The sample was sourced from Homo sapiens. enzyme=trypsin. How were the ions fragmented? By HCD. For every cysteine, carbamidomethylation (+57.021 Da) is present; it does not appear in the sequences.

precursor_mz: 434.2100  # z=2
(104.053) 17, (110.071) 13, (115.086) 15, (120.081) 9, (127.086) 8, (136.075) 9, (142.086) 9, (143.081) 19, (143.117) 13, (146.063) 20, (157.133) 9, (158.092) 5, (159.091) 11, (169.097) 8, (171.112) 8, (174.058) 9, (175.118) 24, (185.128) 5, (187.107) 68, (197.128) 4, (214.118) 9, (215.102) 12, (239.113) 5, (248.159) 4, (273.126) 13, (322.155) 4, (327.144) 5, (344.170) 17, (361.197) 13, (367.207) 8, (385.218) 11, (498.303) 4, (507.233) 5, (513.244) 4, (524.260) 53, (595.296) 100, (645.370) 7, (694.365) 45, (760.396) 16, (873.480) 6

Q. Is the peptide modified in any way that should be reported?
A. Yes. Reportable: acetylation on the N-terminus.

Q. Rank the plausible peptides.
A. [Acetyl]-MVAYWR
ID confidence: 0.99

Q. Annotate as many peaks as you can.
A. 175.118 (y1) | 361.197 (y2) | 524.260 (y3) | 595.296 (y4) | 694.365 (y5) | 174.058 (b1) | 273.126 (b2) | 158.092 (y1-NH3) | 146.063 (a1) | 143.117 (int(VA-CO)) | 171.112 (int(VA)) | 104.053 (imm. M) | 136.075 (imm. Y) | 159.091 (imm. W)

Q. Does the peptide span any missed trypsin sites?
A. No site was missed.

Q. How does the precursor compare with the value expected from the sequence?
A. We calculate m/z 434.2127, so the error is -6.3 ppm.

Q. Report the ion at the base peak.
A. The peak at m/z 595.296 is assigned to y4, which represents the last 4 residues (AYWR), charge 1+.

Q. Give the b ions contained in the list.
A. b1 and b2.